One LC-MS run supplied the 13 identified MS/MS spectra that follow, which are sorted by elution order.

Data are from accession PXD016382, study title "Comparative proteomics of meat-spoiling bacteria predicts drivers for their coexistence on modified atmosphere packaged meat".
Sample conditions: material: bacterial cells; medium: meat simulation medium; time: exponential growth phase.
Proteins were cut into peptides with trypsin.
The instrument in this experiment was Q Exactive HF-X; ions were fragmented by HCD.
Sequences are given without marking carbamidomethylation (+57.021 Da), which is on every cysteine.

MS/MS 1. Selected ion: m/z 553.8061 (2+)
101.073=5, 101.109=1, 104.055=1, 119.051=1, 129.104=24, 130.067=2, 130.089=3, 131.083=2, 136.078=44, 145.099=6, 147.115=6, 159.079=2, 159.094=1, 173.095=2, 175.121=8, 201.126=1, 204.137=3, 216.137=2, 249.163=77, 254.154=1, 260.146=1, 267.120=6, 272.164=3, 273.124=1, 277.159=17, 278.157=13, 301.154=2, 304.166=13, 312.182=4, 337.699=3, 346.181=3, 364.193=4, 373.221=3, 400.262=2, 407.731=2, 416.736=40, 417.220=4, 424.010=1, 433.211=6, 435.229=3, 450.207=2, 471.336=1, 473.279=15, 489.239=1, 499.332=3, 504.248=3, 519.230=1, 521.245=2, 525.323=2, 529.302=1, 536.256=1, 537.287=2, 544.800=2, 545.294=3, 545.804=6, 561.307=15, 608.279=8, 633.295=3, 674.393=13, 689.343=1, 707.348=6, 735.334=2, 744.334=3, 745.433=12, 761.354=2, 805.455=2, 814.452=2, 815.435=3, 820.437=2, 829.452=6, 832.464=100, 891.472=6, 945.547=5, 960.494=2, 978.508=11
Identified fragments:
ion	m/z
y1 +K	147.115
y2 +M	278.157
y4 +GD	450.207
y5 +A	521.245
y6 +S	608.279
y7 +V	707.348
y8 +L	820.437
y9 +A	891.472
y10 +S	978.508
b2 +KS	216.137
b4 +AL	400.262
b5 +V	499.332
b9	829.452
b10 +M	960.494
y1-H2O	129.104
y1-NH3	130.089
y2-H2O	260.146
y7-H2O	689.343
a1	101.109
a5	471.336
precursor-H2O++	544.800
precursor-NH3++	545.294
imm(M)	104.055
Suggested sequence: KSALVSAGDMK
ID confidence: 0.90

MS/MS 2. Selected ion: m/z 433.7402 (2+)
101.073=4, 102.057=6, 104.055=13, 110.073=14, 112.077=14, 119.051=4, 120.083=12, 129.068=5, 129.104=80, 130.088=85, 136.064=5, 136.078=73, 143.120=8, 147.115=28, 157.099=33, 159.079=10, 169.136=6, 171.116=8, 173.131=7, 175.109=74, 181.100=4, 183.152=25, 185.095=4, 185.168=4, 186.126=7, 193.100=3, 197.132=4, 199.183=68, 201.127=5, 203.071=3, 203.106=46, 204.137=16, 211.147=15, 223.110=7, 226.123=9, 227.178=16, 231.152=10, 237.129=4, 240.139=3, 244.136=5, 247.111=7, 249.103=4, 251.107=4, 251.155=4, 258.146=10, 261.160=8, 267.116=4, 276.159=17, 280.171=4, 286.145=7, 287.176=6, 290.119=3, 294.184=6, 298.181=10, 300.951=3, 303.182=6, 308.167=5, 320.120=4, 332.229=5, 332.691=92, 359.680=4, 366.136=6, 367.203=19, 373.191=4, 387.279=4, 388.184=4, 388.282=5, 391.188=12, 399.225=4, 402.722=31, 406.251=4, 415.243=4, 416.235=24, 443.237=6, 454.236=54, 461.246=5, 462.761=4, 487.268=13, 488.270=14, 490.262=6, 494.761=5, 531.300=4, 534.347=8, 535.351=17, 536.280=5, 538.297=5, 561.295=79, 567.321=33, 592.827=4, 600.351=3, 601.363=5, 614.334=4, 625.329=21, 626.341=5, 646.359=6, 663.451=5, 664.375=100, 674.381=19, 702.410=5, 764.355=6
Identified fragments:
ion	m/z
y1 +K	147.115
y2 +G	204.137
y3 +Y	367.203
y4 +S	454.236
y5 +L	567.321
y6 +P	664.375
y6++	332.691
b2 +TT	203.106
y1-H2O	129.104
y1-NH3	130.088
y2-H2O	186.126
y6-H2O	646.359
b2-H2O	185.095
a2	175.109
internal LS-CO	173.131
internal PL-CO	183.152
internal LS	201.127
internal PL	211.147
internal SY-CO	223.110
internal SY	251.107
internal PLS-H2O	280.171
internal PLS	298.181
internal PLSY	461.246
imm(Y)	136.078
Suggested sequence: TTPLSYGK
ID confidence: 0.99

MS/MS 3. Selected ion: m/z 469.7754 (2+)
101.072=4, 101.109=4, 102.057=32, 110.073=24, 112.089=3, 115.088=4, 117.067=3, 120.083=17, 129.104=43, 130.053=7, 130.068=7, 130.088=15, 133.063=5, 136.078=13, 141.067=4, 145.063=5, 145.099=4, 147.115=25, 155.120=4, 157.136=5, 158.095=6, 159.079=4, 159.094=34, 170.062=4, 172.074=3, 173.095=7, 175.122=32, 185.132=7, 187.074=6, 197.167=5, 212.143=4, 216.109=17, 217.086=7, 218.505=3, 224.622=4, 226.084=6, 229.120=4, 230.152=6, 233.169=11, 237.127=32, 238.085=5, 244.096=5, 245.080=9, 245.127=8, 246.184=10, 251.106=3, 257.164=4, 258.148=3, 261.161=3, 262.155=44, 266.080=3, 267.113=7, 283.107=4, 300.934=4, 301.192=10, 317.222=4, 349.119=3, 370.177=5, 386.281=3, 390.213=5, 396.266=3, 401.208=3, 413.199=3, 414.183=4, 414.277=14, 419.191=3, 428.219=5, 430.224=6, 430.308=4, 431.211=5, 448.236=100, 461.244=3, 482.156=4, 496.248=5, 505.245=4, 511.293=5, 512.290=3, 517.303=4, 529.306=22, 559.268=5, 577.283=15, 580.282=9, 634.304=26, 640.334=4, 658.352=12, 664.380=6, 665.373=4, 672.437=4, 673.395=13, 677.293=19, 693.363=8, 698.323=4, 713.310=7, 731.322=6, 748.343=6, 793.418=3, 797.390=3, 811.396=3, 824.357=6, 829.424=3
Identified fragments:
ion	m/z
y1 +K	147.115
y2 +V	246.184
y4 +AL	430.308
y6 +IE	672.437
b2 +HE	267.113
b5 +IEA	580.282
b6 +L	693.363
y1-H2O	129.104
y1-NH3	130.088
a6	665.373
imm(K)	101.109
imm(E)	102.057
imm(H)	110.073
Suggested sequence: HEIEALVK
ID confidence: 0.90
Looks chimeric with: KTALDENGEWSR [z=3] - y1 175.122, b2 230.152, y2 262.155, b3 301.192, b4 414.277, y3 448.236, b5 529.306, y4 577.283, y5 634.304, b6 658.352, y6 748.343

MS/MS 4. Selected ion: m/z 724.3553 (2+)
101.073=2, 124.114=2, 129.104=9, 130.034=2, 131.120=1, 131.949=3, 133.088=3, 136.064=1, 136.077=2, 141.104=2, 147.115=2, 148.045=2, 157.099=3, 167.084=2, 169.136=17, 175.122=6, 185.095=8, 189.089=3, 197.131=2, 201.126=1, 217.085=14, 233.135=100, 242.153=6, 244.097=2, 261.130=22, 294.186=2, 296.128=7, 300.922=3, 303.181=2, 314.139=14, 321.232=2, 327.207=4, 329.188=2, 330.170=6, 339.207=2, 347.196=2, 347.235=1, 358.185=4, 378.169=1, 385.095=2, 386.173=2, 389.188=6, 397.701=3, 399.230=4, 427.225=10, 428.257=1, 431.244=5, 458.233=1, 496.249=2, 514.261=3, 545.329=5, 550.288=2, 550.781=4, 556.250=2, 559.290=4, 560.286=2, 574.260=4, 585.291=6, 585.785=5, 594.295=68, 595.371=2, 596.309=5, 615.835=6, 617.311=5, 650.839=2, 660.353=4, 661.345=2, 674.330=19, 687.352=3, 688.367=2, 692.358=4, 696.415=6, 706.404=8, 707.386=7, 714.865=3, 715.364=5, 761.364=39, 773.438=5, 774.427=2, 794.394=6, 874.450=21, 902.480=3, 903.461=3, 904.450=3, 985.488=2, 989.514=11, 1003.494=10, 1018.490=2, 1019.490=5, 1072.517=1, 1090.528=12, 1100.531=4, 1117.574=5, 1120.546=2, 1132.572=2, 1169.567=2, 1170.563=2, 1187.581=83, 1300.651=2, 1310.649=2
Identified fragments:
ion	m/z
y1 +R	175.122
y2 +Q	303.181
y3 +Q	431.244
y4 +E	560.286
y5 +G	617.311
y6 +G	674.330
y7 +S	761.364
y8 +L	874.450
y9 +E	1003.494
y10 +S	1090.528
y11 +P	1187.581
y11++	594.295
y12++ +L	650.839
b2 +M(ox)L	261.130
b3 +P	358.185
b5 +SE	574.260
b6 +L	687.352
y9-H2O	985.488
y10-H2O	1072.517
y11-H2O	1169.567
y11-NH3	1170.563
y11-H2O++	585.291
y11-NH3++	585.785
b2-CH4SO	197.131
b3-CH4SO	294.186
b5-H2O	556.250
a2	233.135
precursor-CH4SO++	692.358
internal PS-CO	157.099
internal PS-H2O	167.084
internal PS	185.095
internal SE-CO	189.089
internal LS	201.126
internal SE	217.085
internal GGE	244.097
internal PSE-H2O	296.128
internal PSE	314.139
internal SEL	330.170
internal EQQ	386.173
internal LPSE	427.225
internal PSELS	514.261
imm(Q)	101.073
Suggested sequence: M(ox)LPSELSGGEQQR
ID confidence: 0.99

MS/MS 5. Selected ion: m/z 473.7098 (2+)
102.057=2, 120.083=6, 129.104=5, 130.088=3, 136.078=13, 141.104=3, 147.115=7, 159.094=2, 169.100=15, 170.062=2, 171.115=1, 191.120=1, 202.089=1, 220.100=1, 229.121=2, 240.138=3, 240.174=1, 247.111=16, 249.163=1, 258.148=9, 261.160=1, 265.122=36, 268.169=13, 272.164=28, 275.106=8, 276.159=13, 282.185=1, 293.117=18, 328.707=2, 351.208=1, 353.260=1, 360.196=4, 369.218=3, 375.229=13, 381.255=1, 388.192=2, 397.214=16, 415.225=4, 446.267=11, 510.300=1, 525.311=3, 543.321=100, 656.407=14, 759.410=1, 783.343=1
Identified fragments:
ion	m/z
y1 +K	147.115
y6	783.343
y1-NH3	130.088
imm(F)	120.083
imm(Y)	136.078
Suggested sequence: YDEMNFK
ID confidence: 0.90

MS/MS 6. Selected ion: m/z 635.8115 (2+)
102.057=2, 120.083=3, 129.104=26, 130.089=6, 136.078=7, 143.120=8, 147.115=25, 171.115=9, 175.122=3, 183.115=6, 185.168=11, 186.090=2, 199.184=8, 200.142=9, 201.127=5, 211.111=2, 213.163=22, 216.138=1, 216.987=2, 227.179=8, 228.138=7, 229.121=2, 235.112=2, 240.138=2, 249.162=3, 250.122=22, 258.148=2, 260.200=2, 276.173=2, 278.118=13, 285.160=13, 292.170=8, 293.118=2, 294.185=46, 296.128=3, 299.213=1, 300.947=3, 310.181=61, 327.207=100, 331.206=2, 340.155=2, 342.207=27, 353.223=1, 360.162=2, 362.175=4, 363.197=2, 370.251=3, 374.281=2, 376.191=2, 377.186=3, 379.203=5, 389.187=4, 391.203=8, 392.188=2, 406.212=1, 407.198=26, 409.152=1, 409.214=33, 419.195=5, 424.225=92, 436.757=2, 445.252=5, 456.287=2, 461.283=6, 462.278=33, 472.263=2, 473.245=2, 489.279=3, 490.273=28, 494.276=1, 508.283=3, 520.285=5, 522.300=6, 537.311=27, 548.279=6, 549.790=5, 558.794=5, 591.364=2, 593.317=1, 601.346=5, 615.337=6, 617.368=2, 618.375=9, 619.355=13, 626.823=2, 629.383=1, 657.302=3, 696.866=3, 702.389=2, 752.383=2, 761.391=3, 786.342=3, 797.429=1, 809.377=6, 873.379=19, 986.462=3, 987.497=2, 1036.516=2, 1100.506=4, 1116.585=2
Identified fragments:
ion	m/z
y1 +K	147.115
y3 +SE	363.197
y5 +FM(ox)	657.302
y6 +E	786.342
y7 +S	873.379
y8 +I	986.462
y9 +N	1100.506
b2 +VA	171.115
b3 +N	285.160
b7	761.391
y1-H2O	129.104
y1-NH3	130.089
y2-H2O	258.148
y7-CH4SO	809.377
y9-CH4SO	1036.516
a2	143.120
imm(E)	102.057
imm(F)	120.083
Suggested sequence: VANISEFM(ox)SEK
ID confidence: 0.90

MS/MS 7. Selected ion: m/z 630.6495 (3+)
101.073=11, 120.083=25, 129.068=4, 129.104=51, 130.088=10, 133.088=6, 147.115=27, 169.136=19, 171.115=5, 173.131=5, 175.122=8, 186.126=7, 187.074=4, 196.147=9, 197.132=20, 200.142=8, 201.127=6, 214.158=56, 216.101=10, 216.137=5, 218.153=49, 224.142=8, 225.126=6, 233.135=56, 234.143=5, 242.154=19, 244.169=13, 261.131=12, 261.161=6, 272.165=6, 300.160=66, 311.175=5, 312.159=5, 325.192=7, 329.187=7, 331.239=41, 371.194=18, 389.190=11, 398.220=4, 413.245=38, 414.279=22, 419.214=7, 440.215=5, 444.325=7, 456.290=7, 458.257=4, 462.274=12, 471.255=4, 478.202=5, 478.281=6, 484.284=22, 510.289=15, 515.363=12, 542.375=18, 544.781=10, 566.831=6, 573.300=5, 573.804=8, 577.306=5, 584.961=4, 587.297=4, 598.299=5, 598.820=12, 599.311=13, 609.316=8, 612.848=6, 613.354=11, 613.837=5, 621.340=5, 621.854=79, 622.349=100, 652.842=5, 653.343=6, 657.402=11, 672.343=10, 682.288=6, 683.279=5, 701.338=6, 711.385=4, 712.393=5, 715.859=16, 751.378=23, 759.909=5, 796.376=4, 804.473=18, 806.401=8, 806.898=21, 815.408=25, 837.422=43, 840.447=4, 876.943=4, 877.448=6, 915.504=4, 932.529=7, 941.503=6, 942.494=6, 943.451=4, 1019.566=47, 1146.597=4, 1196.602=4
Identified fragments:
ion	m/z
y1 +R	175.122
y4 +VTS	462.274
y5 +D	577.306
y7 +PY	837.422
y7++	419.214
y11	1196.602
y12++ +F	672.343
y13++ +S	715.859
y14++ +A	751.378
y15++ +Q	815.408
b2 +M(ox)I	261.131
b3 +Q	389.190
y15-H2O++	806.401
y15-NH3++	806.898
b2-CH4SO	197.132
b3-CH4SO	325.192
a2	233.135
precursor-CH4SO+++	609.316
imm(Q)	101.073
imm(F)	120.083
Suggested sequence: M(ox)IQASFGSSKPYDVTSR
ID confidence: 0.99

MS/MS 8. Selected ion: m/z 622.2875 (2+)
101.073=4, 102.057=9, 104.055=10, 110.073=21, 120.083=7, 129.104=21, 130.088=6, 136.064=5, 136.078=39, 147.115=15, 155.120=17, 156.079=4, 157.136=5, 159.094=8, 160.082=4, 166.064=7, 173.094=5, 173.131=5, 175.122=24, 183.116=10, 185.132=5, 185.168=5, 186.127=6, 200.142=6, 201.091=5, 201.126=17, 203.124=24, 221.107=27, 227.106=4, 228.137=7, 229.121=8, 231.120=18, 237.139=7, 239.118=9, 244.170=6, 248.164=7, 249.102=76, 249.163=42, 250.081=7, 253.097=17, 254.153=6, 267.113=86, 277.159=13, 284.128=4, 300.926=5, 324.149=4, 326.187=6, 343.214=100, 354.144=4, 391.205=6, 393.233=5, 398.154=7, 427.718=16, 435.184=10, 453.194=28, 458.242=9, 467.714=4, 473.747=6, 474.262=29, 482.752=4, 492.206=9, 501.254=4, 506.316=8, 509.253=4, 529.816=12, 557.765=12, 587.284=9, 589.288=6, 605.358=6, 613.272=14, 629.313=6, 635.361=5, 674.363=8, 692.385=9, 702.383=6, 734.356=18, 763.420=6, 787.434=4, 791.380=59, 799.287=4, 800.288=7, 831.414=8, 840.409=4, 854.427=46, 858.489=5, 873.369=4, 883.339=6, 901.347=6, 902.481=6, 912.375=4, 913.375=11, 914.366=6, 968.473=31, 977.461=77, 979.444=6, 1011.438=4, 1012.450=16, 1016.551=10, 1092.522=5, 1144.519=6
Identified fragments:
ion	m/z
y1 +R	175.122
y3 +PA	343.214
y4 +D	458.242
y5 +E	587.284
y6 +F	734.356
y7 +G	791.380
y8 +W	977.461
y9++ +H	557.765
b2 +EH	267.113
b3 +W	453.194
y3-NH3	326.187
b2-H2O	249.102
b3-H2O	435.184
b4-H2O	492.206
a1	102.057
a2	239.118
internal DPA	284.128
internal HW	324.149
imm(H)	110.073
imm(F)	120.083
imm(W)	159.094
Suggested sequence: EHWGFEDPAR
ID confidence: 0.99
Looks chimeric with: HVVGLEGANSAEIDPETK [z=3] - y1 147.115, b2 237.139, y2 248.164, b4 393.233, y4 474.262, b5 506.316, y5 589.288, b6 635.361, b7 692.385, b8 763.420

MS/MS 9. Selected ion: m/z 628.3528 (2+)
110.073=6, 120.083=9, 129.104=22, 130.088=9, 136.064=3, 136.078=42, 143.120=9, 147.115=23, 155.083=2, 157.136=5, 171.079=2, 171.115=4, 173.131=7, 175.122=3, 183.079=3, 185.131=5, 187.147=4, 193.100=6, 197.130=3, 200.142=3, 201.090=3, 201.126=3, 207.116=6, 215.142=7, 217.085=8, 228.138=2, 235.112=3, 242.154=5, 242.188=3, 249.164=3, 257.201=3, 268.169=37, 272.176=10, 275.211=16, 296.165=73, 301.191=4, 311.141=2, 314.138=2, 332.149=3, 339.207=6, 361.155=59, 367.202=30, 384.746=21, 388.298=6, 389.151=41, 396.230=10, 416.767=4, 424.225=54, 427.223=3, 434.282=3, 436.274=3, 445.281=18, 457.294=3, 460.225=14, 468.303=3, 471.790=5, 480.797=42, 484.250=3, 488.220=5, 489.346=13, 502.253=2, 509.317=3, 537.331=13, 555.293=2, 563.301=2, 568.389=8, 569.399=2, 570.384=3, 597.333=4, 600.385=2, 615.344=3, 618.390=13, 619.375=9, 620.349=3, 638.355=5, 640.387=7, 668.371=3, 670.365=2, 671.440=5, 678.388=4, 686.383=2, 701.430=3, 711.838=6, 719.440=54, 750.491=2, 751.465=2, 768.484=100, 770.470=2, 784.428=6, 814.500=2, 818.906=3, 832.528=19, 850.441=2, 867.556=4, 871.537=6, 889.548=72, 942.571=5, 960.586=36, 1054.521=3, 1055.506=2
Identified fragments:
ion	m/z
y1 +K	147.115
y3 +PG	301.191
y4 +R	457.294
y5 +I	570.384
y7 +PT	768.484
y7++	384.746
y8 +V	867.556
y8++	434.282
b4	389.151
b5 +V	488.220
b11++	555.293
y1-H2O	129.104
y1-NH3	130.088
a4	361.155
a5	460.225
internal PTIR	468.303
imm(Y)	136.078
Suggested sequence: (pyro)-QGGYVPTIRPGK
ID confidence: 0.90

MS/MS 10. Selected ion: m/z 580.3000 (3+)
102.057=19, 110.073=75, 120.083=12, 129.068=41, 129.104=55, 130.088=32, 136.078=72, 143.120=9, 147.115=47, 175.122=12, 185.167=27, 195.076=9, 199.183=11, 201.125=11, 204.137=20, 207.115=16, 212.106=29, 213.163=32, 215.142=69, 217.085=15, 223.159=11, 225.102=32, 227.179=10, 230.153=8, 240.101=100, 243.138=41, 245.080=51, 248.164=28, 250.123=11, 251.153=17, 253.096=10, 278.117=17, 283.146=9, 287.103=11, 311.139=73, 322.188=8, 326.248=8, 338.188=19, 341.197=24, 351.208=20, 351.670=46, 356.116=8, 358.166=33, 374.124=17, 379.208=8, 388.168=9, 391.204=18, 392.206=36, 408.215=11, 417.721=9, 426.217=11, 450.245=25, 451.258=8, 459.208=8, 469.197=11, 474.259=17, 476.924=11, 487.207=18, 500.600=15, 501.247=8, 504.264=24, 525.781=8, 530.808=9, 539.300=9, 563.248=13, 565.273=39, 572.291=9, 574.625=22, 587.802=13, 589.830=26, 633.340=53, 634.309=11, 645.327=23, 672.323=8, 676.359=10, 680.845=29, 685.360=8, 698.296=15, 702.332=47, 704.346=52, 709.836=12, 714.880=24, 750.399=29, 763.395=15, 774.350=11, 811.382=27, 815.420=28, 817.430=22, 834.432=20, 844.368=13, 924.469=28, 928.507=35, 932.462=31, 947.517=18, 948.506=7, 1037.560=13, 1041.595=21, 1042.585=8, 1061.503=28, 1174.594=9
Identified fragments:
ion	m/z
y1 +K	147.115
y2 +T	248.164
y3 +M	379.208
y4 +A	450.245
y5 +D	565.273
y6 +H	702.332
y6++	351.670
y7 +I	815.420
y7++	408.215
y8 +L	928.507
y9 +L	1041.595
y10++ +H	589.830
y11++ +S	633.340
y12++ +Y	714.880
y12+++	476.924
y13++ +A	750.399
y13+++	500.600
b2 +(pyro)-QQ	240.101
b3 +A	311.139
b6 +YSH	698.296
b7 +L	811.382
b8 +L	924.469
b9 +I	1037.560
b11++ +HD	645.327
b12++ +A	680.845
y1-H2O	129.104
y1-NH3	130.088
y2-H2O	230.153
a2	212.106
a3	283.146
precursor-NH3+++	574.625
internal LL-CO	199.183
internal HL-CO	223.159
internal SH	225.102
internal LL	227.179
internal HL	251.153
internal HD	253.096
internal SHL	338.188
internal YSH	388.168
internal AYSH	459.208
imm(H)	110.073
imm(Y)	136.078
Suggested sequence: (pyro)-QQAYSHLLIHDAMTK
ID confidence: 0.99

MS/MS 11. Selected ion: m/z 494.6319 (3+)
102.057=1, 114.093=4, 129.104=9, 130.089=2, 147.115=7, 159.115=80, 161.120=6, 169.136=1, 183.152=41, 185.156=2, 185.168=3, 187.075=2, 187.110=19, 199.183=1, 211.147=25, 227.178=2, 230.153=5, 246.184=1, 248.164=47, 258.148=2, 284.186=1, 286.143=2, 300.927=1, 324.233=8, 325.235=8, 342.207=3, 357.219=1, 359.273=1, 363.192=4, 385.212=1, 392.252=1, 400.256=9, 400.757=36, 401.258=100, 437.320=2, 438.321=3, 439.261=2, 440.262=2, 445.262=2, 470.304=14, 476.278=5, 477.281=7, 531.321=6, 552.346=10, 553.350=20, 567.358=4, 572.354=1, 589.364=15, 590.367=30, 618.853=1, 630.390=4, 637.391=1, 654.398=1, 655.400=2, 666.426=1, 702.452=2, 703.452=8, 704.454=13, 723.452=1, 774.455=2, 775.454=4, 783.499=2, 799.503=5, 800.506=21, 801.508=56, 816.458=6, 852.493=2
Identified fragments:
ion	m/z
y1 +K	147.115
y2 +V	246.184
y3 +L	359.273
y5 +GD	531.321
y6 +V	630.390
y8 +GE	816.458
b2 +KE	258.148
b4 +IV	470.304
b5 +P	567.358
b5++	284.186
b6 +V	666.426
b7 +G	723.452
b8 +E	852.493
b12++	618.853
y1-H2O	129.104
y1-NH3	130.089
a2	230.153
imm(E)	102.057
Suggested sequence: KEIVPVGEVGDLVK
ID confidence: 0.90
Looks chimeric with: SVPILLDTK [z=2] - b2 187.110, y2 248.164, y3 363.192, y4 476.278, y5 589.364, y6 702.452, y7 799.503

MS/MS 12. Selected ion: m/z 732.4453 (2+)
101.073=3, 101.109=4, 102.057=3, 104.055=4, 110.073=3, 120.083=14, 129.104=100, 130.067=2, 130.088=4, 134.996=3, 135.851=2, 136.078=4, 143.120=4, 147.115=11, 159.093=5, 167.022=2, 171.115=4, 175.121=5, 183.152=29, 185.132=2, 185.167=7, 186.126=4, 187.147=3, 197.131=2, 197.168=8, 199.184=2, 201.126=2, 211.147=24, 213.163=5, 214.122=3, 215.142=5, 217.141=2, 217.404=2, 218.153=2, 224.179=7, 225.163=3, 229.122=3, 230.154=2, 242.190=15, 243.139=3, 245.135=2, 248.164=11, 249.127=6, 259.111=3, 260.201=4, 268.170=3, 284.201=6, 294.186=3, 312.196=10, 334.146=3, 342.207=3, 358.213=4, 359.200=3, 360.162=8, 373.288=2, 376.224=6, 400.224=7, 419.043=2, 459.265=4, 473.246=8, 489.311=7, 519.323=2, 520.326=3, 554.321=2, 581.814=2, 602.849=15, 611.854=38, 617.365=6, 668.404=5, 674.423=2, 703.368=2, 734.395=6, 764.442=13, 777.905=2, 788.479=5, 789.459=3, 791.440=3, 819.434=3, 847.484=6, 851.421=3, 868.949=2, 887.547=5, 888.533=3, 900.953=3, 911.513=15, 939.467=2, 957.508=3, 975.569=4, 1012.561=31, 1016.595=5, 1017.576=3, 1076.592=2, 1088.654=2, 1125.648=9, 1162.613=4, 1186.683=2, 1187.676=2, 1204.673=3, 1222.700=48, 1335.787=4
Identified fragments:
ion	m/z
y1 +K	147.115
y2 +T	248.164
y3 +Q	376.224
y4 +I	489.311
y5 +Q	617.365
y6 +F	764.442
y7 +F	911.513
y8 +T	1012.561
y9 +L	1125.648
y10 +P	1222.700
y10++	611.854
y11 +L	1335.787
b2 +KL	242.190
y1-H2O	129.104
y1-NH3	130.088
y2-H2O	230.154
y3-H2O	358.213
y3-NH3	359.200
y9-H2O++	554.321
y10-H2O++	602.849
b2-H2O	224.179
b2-NH3	225.163
a1	101.109
internal LP-CO	183.152
internal LT-CO	187.147
internal LT-H2O	197.131
internal LP	211.147
internal LT	215.142
internal TF	249.127
internal PLT-H2O	294.186
internal PLT	312.196
internal PLTF	459.265
internal PLTFFQ	734.395
imm(Q)	101.073
imm(F)	120.083
Suggested sequence: KLPLTFFQIQTK
ID confidence: 0.99

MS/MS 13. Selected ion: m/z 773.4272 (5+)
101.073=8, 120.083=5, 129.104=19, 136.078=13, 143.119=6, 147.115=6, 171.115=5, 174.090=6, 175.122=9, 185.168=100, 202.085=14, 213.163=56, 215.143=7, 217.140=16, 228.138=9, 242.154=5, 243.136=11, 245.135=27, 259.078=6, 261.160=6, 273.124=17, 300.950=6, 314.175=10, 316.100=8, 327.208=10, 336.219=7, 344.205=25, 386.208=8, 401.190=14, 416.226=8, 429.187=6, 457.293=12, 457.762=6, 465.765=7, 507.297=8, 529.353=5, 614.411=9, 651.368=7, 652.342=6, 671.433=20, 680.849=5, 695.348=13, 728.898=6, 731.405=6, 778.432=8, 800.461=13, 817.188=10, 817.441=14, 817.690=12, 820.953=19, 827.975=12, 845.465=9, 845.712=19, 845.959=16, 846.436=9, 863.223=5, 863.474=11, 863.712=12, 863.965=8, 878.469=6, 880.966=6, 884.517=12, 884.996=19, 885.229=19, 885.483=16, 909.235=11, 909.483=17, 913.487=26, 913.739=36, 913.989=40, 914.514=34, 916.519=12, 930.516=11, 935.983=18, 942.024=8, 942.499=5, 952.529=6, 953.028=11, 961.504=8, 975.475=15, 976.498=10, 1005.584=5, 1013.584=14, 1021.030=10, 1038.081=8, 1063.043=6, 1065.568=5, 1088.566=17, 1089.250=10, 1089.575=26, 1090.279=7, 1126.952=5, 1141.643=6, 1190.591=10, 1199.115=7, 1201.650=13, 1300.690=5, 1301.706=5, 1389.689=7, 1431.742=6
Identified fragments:
ion	m/z
y1 +R	175.122
y5	614.411
y6 +G	671.433
y6++	336.219
y7 +E	800.461
y8 +N	914.514
y8++	457.762
y9 +V	1013.584
y9++	507.297
y10 +Q	1141.643
y13++ +SDI	728.898
y14++ +V	778.432
y15++ +V	827.975
y16++ +L	884.517
y18++ +NK	1005.584
y28+++	1065.568
y29+++ +A	1089.250
y30+++ +I	1126.952
b2 +VL	213.163
b3 +N	327.208
b18-H2O++	975.475
a2	185.168
internal NSA	273.124
internal LNSA	386.208
imm(Q)	101.073
imm(Y)	136.078
y29+++ isotope	1089.575
Suggested sequence: VLNSAIANAEHNYDLDINKLVVSDIQVNEGPTLKR
ID confidence: 0.90